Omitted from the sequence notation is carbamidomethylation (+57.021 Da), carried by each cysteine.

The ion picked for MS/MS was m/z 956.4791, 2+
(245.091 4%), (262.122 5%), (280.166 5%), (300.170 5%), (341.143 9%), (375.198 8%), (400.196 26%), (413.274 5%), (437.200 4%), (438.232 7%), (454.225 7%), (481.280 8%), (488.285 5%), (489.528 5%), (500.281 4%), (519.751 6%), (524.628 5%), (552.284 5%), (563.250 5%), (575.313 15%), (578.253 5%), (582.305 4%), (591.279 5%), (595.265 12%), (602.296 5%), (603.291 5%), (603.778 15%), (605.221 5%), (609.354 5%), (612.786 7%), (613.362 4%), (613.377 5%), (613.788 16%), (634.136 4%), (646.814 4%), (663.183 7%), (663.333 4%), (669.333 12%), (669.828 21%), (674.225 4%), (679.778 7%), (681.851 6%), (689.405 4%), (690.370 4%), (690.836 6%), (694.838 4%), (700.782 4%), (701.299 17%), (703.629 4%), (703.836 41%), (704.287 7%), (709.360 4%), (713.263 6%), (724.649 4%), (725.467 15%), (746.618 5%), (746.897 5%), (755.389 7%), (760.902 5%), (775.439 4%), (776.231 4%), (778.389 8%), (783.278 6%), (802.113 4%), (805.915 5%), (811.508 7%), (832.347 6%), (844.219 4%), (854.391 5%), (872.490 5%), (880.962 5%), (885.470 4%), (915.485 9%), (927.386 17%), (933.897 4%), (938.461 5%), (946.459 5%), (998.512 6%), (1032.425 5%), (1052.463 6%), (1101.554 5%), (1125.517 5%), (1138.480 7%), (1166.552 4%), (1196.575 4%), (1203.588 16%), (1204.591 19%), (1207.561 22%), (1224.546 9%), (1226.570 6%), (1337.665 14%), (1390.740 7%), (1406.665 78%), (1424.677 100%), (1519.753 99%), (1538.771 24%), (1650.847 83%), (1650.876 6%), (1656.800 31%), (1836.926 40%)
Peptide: RGADPGM(+15.99)PEPTVLSLLWG
Conf.: 99%
Runners-up: none
Calculated monoisotopic mass: 1910.9560 Da
Precursor mass error: -6.5 ppm
Cleavages seen: 10 of 17
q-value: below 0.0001
Organism: Bos taurus
Measured neutral mass: 1910.944 Da
Residues whose order the peaks leave open: R1-D4, P5-M7, P8-E9, P10-T11
Annotated peaks: y2 = 262.122, LW internal = 300.170, GADP internal = 341.143, y3 = 375.198, b4 = 400.196, VLSL internal = 413.274, y4 = 488.285, SLLW internal = 500.281, b11^2 = 563.250, y5 = 575.313, b12-H2O^2 = 603.778, b12^2 = 612.786, b13^2 = 669.333, b7 = 701.299, b14-H2O^2 = 703.836, b9 = 927.386, b11 = 1125.517, a12 = 1196.575, b12-NH3 = 1207.561, b12 = 1224.546, b13 = 1337.665, b14-H2O = 1406.665, b14 = 1424.677, b15-H2O = 1519.753, b16 = 1650.847, b17 = 1836.926

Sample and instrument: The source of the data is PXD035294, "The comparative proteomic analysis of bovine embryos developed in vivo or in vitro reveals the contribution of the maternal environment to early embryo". Species of origin: Bos taurus. Experimental condition: material: pool of 4 embryos; time: blastocyst. Enzymatic digestion was performed using trypsin. Recorded on timsTOF.